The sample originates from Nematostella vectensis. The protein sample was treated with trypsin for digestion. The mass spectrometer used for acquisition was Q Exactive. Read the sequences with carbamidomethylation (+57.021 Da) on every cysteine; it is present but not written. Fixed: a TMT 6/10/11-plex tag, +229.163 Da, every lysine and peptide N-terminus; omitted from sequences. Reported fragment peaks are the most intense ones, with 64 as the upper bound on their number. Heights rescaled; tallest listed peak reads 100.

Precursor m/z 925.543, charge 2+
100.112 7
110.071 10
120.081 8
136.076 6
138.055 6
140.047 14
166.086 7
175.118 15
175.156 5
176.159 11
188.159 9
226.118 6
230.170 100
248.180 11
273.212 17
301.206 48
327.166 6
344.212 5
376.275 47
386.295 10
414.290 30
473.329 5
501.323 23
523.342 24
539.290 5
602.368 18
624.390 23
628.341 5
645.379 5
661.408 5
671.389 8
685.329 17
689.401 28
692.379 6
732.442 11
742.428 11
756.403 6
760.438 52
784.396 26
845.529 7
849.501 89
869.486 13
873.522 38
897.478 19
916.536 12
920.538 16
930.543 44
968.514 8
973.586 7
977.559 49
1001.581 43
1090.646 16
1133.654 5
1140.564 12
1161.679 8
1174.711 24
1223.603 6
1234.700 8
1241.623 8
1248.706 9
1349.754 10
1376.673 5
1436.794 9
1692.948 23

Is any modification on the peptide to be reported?
No, none.

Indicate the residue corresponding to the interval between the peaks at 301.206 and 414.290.
The separation is 113.084, consistent with leucine or isoleucine (L/I) at residue mass 113.084.

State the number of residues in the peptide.
14 residues.

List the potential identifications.
ALSTSAIGAPQTFK
Confidence in the match: high, 99%

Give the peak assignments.
- 376.275: y1
- 523.342: y2
- 624.390: y3
- 849.501: y5
- 920.538: y6
- 977.559: y7
- 1090.646: y8
- 1161.679: y9
- 1248.706: y10
- 1349.754: y11
- 1436.794: y12
- 301.206: b1
- 414.290: b2
- 501.323: b3
- 602.368: b4
- 689.401: b5
- 760.438: b6
- 873.522: b7
- 930.543: b8
- 1001.581: b9
- 671.389: b5-H2O
- 742.428: b6-H2O
- 273.212: a1
- 386.295: a2
- 473.329: a3
- 661.408: a5
- 732.442: a6
- 845.529: a7
- 973.586: a9
- 916.536: prec-H2O 2+
- 226.118: internal-PQ
- 327.166: internal-PQT
- 120.081: immonium F
- 230.170: intact tag

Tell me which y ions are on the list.
y1, y2, y3, y5, y6, y7, y8, y9, y10, y11 and y12.

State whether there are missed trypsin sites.
No.

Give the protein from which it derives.
VWFA domain-containing protein (NEMVEDRAFT_v1g207953, A7S7E3), residues 3884 to 3897.